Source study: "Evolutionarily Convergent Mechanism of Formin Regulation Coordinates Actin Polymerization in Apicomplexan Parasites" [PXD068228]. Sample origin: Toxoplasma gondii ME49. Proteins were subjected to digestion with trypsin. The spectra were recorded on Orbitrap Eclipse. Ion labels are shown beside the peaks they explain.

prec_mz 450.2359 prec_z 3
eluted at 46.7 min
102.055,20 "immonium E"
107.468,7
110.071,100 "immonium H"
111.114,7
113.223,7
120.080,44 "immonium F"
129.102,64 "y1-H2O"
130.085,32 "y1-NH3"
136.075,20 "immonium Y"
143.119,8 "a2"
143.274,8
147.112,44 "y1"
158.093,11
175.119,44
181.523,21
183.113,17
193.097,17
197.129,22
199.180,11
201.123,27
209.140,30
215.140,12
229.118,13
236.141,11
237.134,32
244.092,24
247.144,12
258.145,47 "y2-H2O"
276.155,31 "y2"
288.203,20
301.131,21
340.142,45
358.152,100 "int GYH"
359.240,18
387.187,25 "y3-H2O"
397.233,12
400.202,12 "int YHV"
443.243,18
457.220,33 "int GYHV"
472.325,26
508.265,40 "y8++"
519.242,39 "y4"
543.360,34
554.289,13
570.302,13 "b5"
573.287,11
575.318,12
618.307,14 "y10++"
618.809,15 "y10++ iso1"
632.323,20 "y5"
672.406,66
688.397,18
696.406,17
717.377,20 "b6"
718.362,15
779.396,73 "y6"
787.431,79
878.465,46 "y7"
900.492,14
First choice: LGYHVFINEEK (confident, 99%)
Modifications: none
Elemental formula: C63H93N15O18
Precursor mass error: +2.6 ppm
Matched intensity: 53%
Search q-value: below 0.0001
Protein's organism: Toxoplasma gondii
Measured neutral mass: 1347.686 Da
Order not shown by the fragments: G2-Y3, N8-E9
Likely interfering peptide: LDEALALR (2+, m/z 450.76): 175.119 (y1); 229.118 (b2); 288.203 (y2); 359.240 (y3); 472.325 (y4); 543.360 (y5); 672.406 (y6); 787.431 (y7)